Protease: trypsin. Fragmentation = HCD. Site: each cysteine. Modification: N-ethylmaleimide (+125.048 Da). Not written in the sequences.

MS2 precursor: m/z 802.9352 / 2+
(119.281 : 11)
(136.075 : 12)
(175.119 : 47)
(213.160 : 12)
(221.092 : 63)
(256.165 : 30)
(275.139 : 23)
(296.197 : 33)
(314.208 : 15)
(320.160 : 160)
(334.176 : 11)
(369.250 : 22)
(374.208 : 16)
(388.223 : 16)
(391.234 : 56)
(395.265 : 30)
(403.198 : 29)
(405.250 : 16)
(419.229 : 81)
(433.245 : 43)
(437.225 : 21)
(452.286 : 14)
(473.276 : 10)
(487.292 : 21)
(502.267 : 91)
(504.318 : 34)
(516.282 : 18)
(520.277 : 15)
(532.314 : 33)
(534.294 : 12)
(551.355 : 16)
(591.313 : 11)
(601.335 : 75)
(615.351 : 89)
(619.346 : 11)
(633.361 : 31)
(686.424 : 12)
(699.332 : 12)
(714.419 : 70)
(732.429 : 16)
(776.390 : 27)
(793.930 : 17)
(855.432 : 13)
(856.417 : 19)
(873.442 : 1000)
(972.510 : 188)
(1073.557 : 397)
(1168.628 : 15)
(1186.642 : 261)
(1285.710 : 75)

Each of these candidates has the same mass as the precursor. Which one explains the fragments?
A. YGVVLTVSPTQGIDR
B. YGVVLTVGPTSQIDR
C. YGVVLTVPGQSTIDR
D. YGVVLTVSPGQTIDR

C. Matching b and y ions: 13 for A, 13 for B, 15 for C and 13 for D.

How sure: 99%
Fragment matches:
imm(Y): 136.075
y1: 175.119
internal VL: 213.160
b2: 221.092
internal GVV: 256.165
internal VLT-H2O: 296.197
internal VLT: 314.208
b3: 320.160
internal GVVL: 369.250
a4: 391.234
b4: 419.229
y8^2+: 437.225
a5: 504.318
b5: 532.314
y5: 591.313
b6-H2O: 615.351
b6: 633.361
b7-H2O: 714.419
b7: 732.429
y7: 776.390
parent-H2O^2+: 793.930
y8-H2O: 855.432
y8-NH3: 856.417
y8: 873.442
y9: 972.510
y10: 1073.557
y11-H2O: 1168.628
y11: 1186.642
y12: 1285.710